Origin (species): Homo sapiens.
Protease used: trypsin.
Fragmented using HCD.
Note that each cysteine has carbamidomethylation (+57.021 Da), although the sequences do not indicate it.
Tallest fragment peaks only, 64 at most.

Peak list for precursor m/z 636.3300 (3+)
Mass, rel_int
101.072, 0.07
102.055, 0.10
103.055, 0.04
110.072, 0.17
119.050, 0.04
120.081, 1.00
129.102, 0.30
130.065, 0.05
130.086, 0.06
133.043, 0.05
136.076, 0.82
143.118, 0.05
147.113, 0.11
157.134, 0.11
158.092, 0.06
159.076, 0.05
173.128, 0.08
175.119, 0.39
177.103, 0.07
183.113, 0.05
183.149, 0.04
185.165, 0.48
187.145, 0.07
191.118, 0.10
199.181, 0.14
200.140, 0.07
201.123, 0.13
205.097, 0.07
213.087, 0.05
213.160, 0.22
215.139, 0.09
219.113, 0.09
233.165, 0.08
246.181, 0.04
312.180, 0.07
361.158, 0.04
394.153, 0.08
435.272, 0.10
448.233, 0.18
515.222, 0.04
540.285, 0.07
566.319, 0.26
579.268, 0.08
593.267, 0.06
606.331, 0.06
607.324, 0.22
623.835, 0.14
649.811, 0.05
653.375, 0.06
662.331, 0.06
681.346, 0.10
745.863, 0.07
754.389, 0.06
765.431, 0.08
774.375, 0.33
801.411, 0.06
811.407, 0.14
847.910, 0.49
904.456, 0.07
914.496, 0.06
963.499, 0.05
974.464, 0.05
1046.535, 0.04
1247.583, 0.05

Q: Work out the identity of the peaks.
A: {"y1": 175.119, "y3": 448.233, "y5": 662.331, "y9++": 566.319, "y10++": 623.835, "y11++": 681.346, "y12++": 745.863, "y13++": 774.375, "y14++": 847.910, "y15++": 904.456, "b2": 213.160, "y1-NH3": 158.092, "y6-NH3": 801.411, "y7-NH3": 914.496, "a2": 185.165, "internal SL-CO": 173.128, "internal FG-CO": 177.103, "internal SL-H2O": 183.113, "internal SL": 201.123, "internal FG": 205.097, "immonium E": 102.055, "immonium F": 120.081, "immonium C(cam)": 133.043}

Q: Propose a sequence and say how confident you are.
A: VLFGEDDSLLRVDCIR [99%]

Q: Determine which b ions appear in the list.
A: b2.

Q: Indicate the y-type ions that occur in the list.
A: y1, y3, y5, y9, y10, y11, y12, y13, y14 and y15.

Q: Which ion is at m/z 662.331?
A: mz=662.331; ion=y5; description=the last 5 residues (VDCIR), charge 1+